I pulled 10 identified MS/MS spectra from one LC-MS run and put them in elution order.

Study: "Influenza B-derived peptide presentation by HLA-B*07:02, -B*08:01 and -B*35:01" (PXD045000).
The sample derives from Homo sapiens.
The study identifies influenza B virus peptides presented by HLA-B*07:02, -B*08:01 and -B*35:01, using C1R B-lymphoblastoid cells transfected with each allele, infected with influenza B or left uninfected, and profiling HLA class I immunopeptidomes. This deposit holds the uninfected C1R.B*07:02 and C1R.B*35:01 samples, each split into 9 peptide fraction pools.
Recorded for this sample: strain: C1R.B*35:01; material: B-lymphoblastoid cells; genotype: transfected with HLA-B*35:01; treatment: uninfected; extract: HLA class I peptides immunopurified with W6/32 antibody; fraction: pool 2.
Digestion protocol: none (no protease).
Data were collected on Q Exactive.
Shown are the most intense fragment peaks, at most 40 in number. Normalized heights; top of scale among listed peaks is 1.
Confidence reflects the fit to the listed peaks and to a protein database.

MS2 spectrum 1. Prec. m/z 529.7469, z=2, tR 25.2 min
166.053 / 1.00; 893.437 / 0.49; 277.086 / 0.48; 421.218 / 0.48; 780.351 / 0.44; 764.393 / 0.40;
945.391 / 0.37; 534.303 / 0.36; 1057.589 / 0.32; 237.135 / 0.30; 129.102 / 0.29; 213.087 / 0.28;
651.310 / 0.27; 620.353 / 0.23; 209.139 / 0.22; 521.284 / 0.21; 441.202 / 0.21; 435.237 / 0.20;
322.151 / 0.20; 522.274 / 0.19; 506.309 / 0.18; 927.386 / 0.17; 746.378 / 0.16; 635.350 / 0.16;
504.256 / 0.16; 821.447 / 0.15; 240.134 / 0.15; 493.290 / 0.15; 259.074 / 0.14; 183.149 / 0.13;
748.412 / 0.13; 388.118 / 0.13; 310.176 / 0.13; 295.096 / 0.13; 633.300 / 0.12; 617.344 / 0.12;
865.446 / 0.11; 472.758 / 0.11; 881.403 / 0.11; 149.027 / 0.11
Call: LPSHVTEEM(+15.99) [99%]
Ion assignments: y(1) at 166.053, y(2) at 295.096, y(8) at 945.391, b(4) at 435.237, b(5) at 534.303, b(6) at 635.350, b(7) at 764.393, b(8) at 893.437, y(2)-H2O at 277.086, y(8)-CH4SO at 881.403, y(8)-H2O at 927.386, b(6)-H2O at 617.344, b(7)-H2O at 746.378, a(2) at 183.149, a(5) at 506.309, a(8) at 865.446, int. PSH at 322.151, int. PSHV at 421.218, int. PSHVTE at 651.310
Another precursor seems to contribute: HVNGIVQKY, charge 2, m/z 529.30; its peaks: b(2) at 237.135, y(2) at 310.176, b(5) at 521.284, b(6) at 620.353, b(7) at 748.412, y(7) at 821.447

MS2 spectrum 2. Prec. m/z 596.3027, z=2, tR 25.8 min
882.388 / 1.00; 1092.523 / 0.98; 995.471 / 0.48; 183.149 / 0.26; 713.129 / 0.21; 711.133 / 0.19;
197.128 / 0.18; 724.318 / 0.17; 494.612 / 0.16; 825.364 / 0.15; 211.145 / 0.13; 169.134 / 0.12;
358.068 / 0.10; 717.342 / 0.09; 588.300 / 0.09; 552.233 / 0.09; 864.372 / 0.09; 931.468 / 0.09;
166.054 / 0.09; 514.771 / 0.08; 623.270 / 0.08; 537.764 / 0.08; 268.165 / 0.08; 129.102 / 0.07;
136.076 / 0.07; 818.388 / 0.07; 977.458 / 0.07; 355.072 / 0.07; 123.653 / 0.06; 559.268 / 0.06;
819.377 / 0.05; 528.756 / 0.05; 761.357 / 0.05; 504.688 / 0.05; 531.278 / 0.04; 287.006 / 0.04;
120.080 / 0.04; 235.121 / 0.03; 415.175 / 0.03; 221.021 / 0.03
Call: VPLGTTAKEEM(+15.99) [99%]
Ion assignments: y(1) at 166.054, y(4) at 552.233, y(5) at 623.270, y(6) at 724.318, y(7) at 825.364, y(8) at 882.388, y(9) at 995.471, y(10) at 1092.523, b(2) at 197.128, y(5)-CH4SO at 559.268, y(8)-CH4SO at 818.388, y(8)-H2O at 864.372, y(9)-CH4SO at 931.468, y(9)-H2O at 977.458, y(10)-H2O++ at 537.764, a(2) at 169.134, int. PL-CO at 183.149, int. PL at 211.145, int. PLG at 268.165

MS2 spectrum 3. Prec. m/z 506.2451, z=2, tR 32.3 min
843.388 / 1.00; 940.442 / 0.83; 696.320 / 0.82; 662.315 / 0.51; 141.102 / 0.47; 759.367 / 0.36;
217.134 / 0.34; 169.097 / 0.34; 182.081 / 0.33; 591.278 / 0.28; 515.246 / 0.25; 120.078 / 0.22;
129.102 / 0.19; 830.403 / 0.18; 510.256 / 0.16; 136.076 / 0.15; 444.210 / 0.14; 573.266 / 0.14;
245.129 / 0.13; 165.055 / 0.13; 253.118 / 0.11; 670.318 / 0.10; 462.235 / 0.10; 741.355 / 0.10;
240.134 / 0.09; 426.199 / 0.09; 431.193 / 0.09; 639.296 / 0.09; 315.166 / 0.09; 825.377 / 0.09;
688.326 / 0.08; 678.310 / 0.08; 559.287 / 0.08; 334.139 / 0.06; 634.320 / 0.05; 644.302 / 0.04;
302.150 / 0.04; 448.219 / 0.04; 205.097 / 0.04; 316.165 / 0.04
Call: APFGEKEAY [99%]
Ion assignments: y(1) at 182.081, y(2) at 253.118, y(4) at 510.256, y(5) at 639.296, y(6) at 696.320, y(7) at 843.388, y(8) at 940.442, b(2) at 169.097, b(3) at 316.165, b(7) at 759.367, b(8) at 830.403, y(6)-H2O at 678.310, y(7)-H2O at 825.377, b(7)-H2O at 741.355, a(2) at 141.102, int. FG at 205.097, int. PF-CO at 217.134, int. PF at 245.129, int. PFG at 302.150, int. GEK at 315.166, int. FGE at 334.139, int. PFGE at 431.193, int. GEKE at 444.210, int. FGEK at 462.235, int. PFGEK at 559.287, int. PFGEKE at 688.326, imm. Y at 136.076

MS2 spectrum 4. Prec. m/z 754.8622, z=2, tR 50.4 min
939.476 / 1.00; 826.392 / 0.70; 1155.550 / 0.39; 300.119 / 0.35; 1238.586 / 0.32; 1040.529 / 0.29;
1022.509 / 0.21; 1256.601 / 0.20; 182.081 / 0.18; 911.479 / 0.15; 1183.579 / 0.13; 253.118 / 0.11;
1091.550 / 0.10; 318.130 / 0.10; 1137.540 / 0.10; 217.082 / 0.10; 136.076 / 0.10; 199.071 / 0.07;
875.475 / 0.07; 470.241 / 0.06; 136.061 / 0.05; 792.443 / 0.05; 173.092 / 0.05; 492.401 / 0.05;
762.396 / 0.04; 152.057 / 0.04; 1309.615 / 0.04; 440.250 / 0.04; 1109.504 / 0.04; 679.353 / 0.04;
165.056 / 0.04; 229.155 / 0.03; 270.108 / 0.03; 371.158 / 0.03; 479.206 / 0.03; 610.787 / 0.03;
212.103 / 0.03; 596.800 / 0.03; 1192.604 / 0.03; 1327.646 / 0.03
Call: M(+15.99)PPHIYAITDTAY [98%]
Ion assignments: y(1) at 182.081, y(2) at 253.118, b(4) at 479.206, b(7) at 826.392, b(8) at 939.476, b(8)++ at 470.241, b(9) at 1040.529, b(10) at 1155.550, b(11) at 1256.601, b(12) at 1327.646, b(7)-CH4SO at 762.396, b(8)-CH4SO at 875.475, b(9)-H2O at 1022.509, b(10)-CH4SO at 1091.550, b(10)-H2O at 1137.540, b(11)-CH4SO at 1192.604, b(11)-H2O at 1238.586, b(12)-H2O at 1309.615, a(8) at 911.479, int. TA at 173.092, int. TD-H2O at 199.071, int. TD at 217.082, int. TDT-H2O at 300.119, int. TDT at 318.130, int. PPHIYA at 679.353, imm. Y at 136.076

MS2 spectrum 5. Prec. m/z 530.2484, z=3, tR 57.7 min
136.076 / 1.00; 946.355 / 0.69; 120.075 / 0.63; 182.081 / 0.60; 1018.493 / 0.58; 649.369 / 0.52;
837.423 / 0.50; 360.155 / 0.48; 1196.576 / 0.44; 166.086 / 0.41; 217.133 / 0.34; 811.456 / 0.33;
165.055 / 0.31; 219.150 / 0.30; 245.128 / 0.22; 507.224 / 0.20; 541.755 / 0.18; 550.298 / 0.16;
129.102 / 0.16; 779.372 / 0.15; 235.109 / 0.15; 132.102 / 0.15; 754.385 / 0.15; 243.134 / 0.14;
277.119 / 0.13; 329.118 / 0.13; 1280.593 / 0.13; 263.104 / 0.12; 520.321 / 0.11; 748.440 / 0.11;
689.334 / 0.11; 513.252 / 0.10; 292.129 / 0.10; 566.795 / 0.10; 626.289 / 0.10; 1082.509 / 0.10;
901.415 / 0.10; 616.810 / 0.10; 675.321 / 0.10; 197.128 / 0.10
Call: FPFDPDKHYLM(+15.99)Y [90%]
Ion assignments: y(1) at 182.081, y(2) at 329.118, y(8) at 1082.509, y(8)++ at 541.755, b(2) at 245.128, b(4) at 507.224, y(10)-CH4SO at 1280.593, a(2) at 217.133, int. PFD at 360.155, int. PDKHYL at 754.385, imm. Y at 136.076

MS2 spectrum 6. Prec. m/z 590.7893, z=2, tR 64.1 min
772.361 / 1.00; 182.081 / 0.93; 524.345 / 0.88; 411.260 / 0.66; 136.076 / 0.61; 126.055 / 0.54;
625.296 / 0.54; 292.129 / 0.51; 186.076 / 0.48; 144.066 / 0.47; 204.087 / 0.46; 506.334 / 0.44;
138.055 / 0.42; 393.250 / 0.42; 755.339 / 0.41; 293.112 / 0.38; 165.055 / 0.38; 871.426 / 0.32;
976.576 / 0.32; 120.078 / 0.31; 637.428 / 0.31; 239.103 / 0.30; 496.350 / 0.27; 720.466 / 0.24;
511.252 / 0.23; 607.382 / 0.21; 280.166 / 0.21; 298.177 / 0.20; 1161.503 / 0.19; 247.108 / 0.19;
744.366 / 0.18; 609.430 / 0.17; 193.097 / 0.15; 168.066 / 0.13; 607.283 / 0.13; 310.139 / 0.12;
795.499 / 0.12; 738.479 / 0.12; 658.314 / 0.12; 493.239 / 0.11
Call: NPQGLDFVQY [90%]
Ion assignments: y(1) at 182.081, y(2) at 310.139, b(6) at 625.296, b(7) at 772.361, b(8) at 871.426, y(2)-H2O at 292.129, y(2)-NH3 at 293.112, b(5)-NH3 at 493.239, b(6)-H2O at 607.283, b(7)-NH3 at 755.339, a(7) at 744.366, int. PQGLD at 511.252, int. PQGLDF at 658.314, imm. F at 120.078, imm. Y at 136.076

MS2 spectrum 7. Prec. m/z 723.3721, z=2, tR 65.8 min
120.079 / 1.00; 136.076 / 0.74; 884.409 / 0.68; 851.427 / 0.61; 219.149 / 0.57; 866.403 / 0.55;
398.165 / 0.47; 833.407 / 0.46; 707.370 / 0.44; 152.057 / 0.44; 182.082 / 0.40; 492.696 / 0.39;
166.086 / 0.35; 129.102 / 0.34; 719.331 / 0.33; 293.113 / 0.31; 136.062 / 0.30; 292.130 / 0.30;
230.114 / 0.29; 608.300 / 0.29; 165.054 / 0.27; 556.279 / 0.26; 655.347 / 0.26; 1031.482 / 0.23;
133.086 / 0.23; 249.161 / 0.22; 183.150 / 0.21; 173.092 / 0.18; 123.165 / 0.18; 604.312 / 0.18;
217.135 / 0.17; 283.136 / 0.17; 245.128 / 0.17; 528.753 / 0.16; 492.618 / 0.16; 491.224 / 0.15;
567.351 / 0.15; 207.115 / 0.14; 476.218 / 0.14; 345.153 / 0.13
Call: NPADPLVGSIATQY [90%]
Ion assignments: y(1) at 182.082, b(3) at 283.136, b(4) at 398.165, b(6) at 608.300, b(7) at 707.370, b(9) at 851.427, y(2)-H2O at 292.130, y(2)-NH3 at 293.113, b(9)-H2O at 833.407, int. PLVGSI at 567.351, imm. Y at 136.076

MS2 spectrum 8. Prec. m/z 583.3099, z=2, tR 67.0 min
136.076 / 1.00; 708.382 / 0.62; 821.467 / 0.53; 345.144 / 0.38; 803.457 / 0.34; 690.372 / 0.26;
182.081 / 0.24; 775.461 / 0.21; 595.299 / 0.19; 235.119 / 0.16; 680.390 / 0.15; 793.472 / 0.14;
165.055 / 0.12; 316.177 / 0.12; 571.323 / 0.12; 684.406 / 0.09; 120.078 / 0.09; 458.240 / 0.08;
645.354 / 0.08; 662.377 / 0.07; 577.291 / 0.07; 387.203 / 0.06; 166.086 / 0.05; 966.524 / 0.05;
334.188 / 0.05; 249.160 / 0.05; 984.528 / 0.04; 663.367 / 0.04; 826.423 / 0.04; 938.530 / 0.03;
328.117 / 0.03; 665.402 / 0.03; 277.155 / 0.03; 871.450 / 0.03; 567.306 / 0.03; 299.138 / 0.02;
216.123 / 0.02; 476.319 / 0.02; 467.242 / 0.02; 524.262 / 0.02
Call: NFLHPVIYY [90%]
Ion assignments: y(1) at 182.081, y(2) at 345.144, b(6) at 708.382, b(7) at 821.467, b(8) at 984.528, b(6)-H2O at 690.372, b(7)-H2O at 803.457, b(8)-H2O at 966.524, a(6) at 680.390, a(7) at 793.472, int. HP at 235.119, int. IY-CO at 249.160, int. IY at 277.155, int. HPV at 334.188, imm. Y at 136.076

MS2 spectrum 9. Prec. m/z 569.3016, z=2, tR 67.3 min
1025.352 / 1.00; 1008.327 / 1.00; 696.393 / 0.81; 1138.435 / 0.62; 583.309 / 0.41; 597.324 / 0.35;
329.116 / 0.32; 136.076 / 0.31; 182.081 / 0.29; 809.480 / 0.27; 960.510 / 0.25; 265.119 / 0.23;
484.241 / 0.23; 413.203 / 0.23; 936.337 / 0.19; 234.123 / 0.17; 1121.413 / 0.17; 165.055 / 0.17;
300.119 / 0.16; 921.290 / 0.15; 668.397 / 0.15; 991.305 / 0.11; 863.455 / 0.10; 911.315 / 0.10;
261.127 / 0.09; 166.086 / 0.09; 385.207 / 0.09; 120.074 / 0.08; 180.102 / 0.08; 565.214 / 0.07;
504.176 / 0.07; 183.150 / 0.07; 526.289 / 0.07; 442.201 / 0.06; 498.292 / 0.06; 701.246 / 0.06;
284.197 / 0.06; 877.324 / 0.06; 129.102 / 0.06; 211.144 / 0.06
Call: LPSDIAVIM(+15.99)Y [99%]
Ion assignments: y(1) at 182.081, y(2) at 329.116, y(3) at 442.201, b(2) at 211.144, b(4) at 413.203, b(5) at 526.289, b(6) at 597.324, b(7) at 696.393, b(8) at 809.480, y(2)-CH4SO at 265.119, y(8)-CH4SO at 863.455, y(9)-CH4SO at 960.510, a(2) at 183.150, a(4) at 385.207, a(5) at 498.292, a(7) at 668.397, int. IAV at 284.197, int. PSD at 300.119, int. PSDIA at 484.241, int. PSDIAV at 583.309, imm. Y at 136.076

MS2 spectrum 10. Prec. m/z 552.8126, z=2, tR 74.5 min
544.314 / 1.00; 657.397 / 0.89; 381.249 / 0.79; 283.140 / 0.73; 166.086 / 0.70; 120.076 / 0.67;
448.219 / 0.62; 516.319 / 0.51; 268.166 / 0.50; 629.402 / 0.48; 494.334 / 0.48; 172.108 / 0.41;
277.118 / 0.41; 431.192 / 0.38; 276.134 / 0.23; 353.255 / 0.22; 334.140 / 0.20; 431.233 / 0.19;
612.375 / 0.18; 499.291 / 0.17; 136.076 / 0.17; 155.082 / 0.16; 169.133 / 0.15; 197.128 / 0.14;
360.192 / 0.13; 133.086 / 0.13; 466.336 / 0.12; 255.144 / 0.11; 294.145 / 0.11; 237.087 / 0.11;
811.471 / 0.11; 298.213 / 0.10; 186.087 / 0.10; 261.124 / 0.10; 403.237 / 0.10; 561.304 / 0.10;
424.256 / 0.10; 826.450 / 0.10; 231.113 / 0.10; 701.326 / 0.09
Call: YPVALIPGQF [99%]
Ion assignments: y(1) at 166.086, y(2) at 294.145, y(4) at 448.219, y(5) at 561.304, b(2) at 261.124, b(3) at 360.192, b(4) at 431.233, b(5) at 544.314, b(6) at 657.397, b(8) at 811.471, y(2)-H2O at 276.134, y(2)-NH3 at 277.118, y(3)-NH3 at 334.140, y(4)-NH3 at 431.192, a(4) at 403.237, a(5) at 516.319, a(6) at 629.402, int. PG at 155.082, int. PV-CO at 169.133, int. GQ at 186.087, int. PV at 197.128, int. PVA at 268.166, int. PGQ at 283.140, int. ALI at 298.213, int. PVAL at 381.249, int. PVALI at 494.334, imm. Y at 136.076